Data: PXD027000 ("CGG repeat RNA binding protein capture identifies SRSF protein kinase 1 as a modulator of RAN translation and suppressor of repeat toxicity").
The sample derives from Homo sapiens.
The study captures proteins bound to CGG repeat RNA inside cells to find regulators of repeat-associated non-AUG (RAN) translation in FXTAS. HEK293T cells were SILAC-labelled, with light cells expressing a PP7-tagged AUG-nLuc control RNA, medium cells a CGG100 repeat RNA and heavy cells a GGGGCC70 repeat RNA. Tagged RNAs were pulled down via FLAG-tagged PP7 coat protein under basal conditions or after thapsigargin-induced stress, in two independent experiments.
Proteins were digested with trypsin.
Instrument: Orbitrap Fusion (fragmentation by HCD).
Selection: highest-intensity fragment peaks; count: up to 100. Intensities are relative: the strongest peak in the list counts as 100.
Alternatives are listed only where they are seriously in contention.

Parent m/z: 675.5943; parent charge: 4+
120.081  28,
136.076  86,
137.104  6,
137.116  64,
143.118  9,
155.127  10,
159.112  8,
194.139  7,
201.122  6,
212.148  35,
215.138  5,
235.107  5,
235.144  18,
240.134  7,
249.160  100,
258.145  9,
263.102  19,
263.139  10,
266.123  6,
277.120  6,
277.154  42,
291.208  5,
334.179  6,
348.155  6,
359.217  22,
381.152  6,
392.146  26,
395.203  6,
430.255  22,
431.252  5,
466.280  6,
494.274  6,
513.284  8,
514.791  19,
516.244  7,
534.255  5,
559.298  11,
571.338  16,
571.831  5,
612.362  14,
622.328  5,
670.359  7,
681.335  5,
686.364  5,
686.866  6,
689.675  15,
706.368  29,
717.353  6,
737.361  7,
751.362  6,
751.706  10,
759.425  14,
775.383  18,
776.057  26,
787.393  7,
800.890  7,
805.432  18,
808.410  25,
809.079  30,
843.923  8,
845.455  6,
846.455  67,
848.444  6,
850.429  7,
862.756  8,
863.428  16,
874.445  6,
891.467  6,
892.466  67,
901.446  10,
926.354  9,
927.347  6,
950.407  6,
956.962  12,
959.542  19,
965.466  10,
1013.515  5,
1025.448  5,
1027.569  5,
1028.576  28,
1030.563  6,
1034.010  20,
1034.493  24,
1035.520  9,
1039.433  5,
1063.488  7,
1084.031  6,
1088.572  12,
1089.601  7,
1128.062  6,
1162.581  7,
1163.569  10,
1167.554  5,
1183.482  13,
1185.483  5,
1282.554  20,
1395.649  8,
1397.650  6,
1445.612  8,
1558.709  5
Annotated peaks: 120.081 (imm F), 136.076 (imm Y), 137.116 (y_1-H2O), 155.127 (y_1), 194.139 (y_2-H2O), 201.122 (int LS), 212.148 (y_2), 235.144 (int YV-CO), 240.134 (int VAS-H2O), 249.160 (a_2), 258.145 (int VAS), 263.139 (int YV), 266.123 (int HQ), 277.120 (int FE), 277.154 (b_2), 334.179 (int YVA), 348.155 (int FEA), 359.217 (y_3), 381.152 (int HQD), 395.203 (int ASVH), 430.255 (y_4), 514.791 (y_9 2+), 559.298 (y_5), 571.338 (y_10 2+), 686.364 (y_12 2+), 686.866 (y_12 2+ 13C), 689.675 (y_18 3+), 706.368 (y_6), 751.706 (y_20 3+), 775.383 (y_21 3+), 787.393 (y_14 2+), 805.432 (y_7), 808.410 (y_22 3+), 843.923 (y_15 2+), 862.756 (y_23 3+), 874.445 (y_8-H2O), 892.466 (y_8), 901.446 (y_16 2+), 956.962 (y_17-NH3 2+), 965.466 (y_17 2+), 1013.515 (b_9), 1028.576 (y_9), 1034.010 (y_18 2+), 1162.581 (y_21 2+), 1558.709 (b_14)
Suggested sequence: IYVASVHQDLSDDDIK[+8.0142]SVFEAFGK[+8.0142]
Match confidence: high, 99%
Modified residues: a heavy SILAC label on K16 and a heavy SILAC label on K24; Elemental formula: C109[13C]12H183N25[15N]4O40; Precursor mass error: +0.7 ppm; Share of listed intensity explained: 60%; Protein: Poly(U)-binding-splicing factor PUF60 (PUF60, Q9UHX1); Taxon: Homo sapiens